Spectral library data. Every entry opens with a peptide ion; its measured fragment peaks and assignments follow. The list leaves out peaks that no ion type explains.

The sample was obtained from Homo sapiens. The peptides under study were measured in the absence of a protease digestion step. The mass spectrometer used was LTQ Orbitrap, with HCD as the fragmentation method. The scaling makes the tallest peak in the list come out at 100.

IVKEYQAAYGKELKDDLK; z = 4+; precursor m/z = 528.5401
-----
pk 129.102 100 <y1-H2O+>
pk 130.086 10 <y1-NH3+>
pk 136.075 58 <immonium Y>
pk 147.112 21 <y1+>
pk 185.164 37 <a2+>
pk 186.123 10 <internal-GK>
pk 213.159 10 <b2+>
pk 228.170 6 <internal-VK>
pk 242.185 9 <y2-H2O+>
pk 260.196 46 <y2+>
pk 357.212 14 <y3-H2O+>
pk 375.223 6 <y3+>
pk 490.252 8 <y4+>
pk 523.296 14 <y9++>
pk 549.264 8 <internal-KEYQ>
pk 604.829 25 <y10++>
pk 618.343 9 <y5+>
pk 633.665 16 <y16+++>
pk 640.347 18 <y11++>
pk 666.687 6 <y17+++>
pk 675.865 20 <y12++>
pk 731.428 7 <y6+>
pk 821.424 10 <y14++>
pk 860.471 13 <y7+>
pk 876.945 6 <y15-H2O++>
pk 877.439 10 <y15-NH3++>
pk 885.947 15 <y15++>
pk 1045.586 12 <y9+>
-----
Estimated probability: 0.99

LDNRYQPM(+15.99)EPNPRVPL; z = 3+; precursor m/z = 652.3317
-----
pk 136.075 20 <immonium Y>
pk 201.123 5 <a2+>
pk 212.102 9 <internal-PN>
pk 229.117 5 <b2+>
pk 229.154 24 <y2+>
pk 245.094 16 <internal-PM(+15.99)>
pk 254.160 4 <internal-PR>
pk 374.137 19 <internal-PM(+15.99)E>
pk 395.694 6 <b6++>
pk 396.738 7 <y7++>
pk 444.220 6 <b7++>
pk 465.256 6 <internal-PNPR>
pk 499.261 7 <b4+>
pk 517.736 4 <b8++>
pk 551.304 4 <y10-CH4SO++>
pk 562.271 14 <internal-NRYQ>
pk 564.323 6 <internal-PNPRV>
pk 581.375 40 <y5+>
pk 583.304 7 <y10++>
pk 630.998 4 <parent-CH4SO+++>
pk 634.330 4 <a5+>
pk 662.323 9 <b5+>
pk 695.419 10 <y6+>
pk 762.387 17 <a6+>
pk 790.382 62 <b6+>
pk 792.470 100 <y7+>
pk 814.385 12 <b13++>
pk 903.502 5 <y8-H2O+>
pk 1068.542 4 <y9+>
pk 1099.512 6 <b9-CH4SO+>
pk 1163.514 7 <b9+>
pk 1165.610 4 <y10+>
-----
Estimated probability: 0.99